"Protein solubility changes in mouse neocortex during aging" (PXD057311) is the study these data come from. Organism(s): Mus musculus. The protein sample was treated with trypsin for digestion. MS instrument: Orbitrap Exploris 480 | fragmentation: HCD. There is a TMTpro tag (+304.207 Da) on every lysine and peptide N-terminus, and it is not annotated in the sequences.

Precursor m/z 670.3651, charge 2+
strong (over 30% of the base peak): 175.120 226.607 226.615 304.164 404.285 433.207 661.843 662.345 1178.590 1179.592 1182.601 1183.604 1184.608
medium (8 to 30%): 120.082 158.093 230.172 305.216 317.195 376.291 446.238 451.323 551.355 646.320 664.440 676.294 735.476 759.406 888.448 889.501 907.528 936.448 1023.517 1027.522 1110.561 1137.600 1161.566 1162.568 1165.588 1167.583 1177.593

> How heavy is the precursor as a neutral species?
Multiplying (m/z − 1.00728) by 2 gives a neutral mass of 1338.716 Da.

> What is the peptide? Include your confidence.
VFIAGDEER (confidence 99%)

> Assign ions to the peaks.
120.082,F immonium
158.093,y(1)-NH3
175.120,y(1)
304.164,y(2)
305.216,whole tag
376.291,a(1)
404.285,b(1)
433.207,y(3)
551.355,b(2)
664.440,b(3)
676.294,y(6)
735.476,b(4)
907.528,b(6)
936.448,y(8)

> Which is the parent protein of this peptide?
Inactive tyrosine-protein kinase 7 (Ptk7, Q8BKG3), residues 324 to 332.

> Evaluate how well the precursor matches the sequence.
theoretical_mz=670.3625; error=+3.9 ppm.